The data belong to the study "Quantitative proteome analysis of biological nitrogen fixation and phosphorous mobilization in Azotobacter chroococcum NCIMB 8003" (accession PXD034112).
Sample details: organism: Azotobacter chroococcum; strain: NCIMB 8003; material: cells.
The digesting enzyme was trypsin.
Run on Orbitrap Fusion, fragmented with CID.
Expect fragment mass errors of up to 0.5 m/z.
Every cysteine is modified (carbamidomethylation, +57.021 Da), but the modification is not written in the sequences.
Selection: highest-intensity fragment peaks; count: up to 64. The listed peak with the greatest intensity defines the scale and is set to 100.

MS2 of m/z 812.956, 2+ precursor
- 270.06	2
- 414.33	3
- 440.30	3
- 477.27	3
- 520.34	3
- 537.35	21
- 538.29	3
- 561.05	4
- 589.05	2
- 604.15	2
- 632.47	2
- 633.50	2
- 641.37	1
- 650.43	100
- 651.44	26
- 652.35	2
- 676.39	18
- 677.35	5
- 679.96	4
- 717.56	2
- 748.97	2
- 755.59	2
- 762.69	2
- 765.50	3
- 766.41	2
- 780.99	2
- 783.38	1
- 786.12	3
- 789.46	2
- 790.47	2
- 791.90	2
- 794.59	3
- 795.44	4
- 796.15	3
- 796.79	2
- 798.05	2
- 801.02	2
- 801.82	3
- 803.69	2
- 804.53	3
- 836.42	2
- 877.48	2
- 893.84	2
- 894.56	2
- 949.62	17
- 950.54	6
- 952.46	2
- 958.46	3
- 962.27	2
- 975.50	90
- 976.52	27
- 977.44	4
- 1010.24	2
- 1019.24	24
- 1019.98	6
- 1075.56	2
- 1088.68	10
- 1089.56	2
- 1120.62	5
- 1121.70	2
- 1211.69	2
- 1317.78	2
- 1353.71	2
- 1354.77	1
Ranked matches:
1) SLGRFDLADIPPAPR | very strong
Modified residues: none
Intensity explained: 74%
Cleavages seen: 8 of 14
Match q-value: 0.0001
Neutral mass: 1623.897 Da
Residues the ladder does not order: S1-R4, F5-D6, P12-A13, P14-R15
Ions assigned:
- 270.06	2 none
- 414.33	3 b4
- 440.30	3 y4
- 477.27	3 none
- 520.34	3 y5-17
- 537.35	21 y5
- 538.29	3 y5+i
- 561.05	4 none
- 589.05	2 none
- 604.15	2 none
- 632.47	2 y6-18
- 633.50	2 none
- 641.37	1 none
- 650.43	100 y6
- 651.44	26 y6+i
- 652.35	2 none
- 676.39	18 b6
- 677.35	5 b6+i
- 679.96	4 none
- 717.56	2 none
- 748.97	2 none
- 755.59	2 none
- 762.69	2 none
- 765.50	3 y7
- 766.41	2 none
- 780.99	2 none
- 783.38	1 none
- 786.12	3 none
- 789.46	2 b7
- 790.47	2 none
- 791.90	2 none
- 794.59	3 none
- 795.44	4 none
- 796.15	3 none
- 796.79	2 none
- 798.05	2 none
- 801.02	2 none
- 801.82	3 none
- 803.69	2 none
- 804.53	3 none
- 836.42	2 none
- 877.48	2 none
- 893.84	2 none
- 894.56	2 none
- 949.62	17 y9
- 950.54	6 y9+i
- 952.46	2 none
- 958.46	3 b9-17
- 962.27	2 none
- 975.50	90 b9
- 976.52	27 b9+i
- 977.44	4 none
- 1010.24	2 none
- 1019.24	24 none
- 1019.98	6 none
- 1075.56	2 none
- 1088.68	10 b10
- 1089.56	2 b10+i
- 1120.62	5 none
- 1121.70	2 none
- 1211.69	2 y11
- 1317.78	2 none
- 1353.71	2 b13
- 1354.77	1 b13+i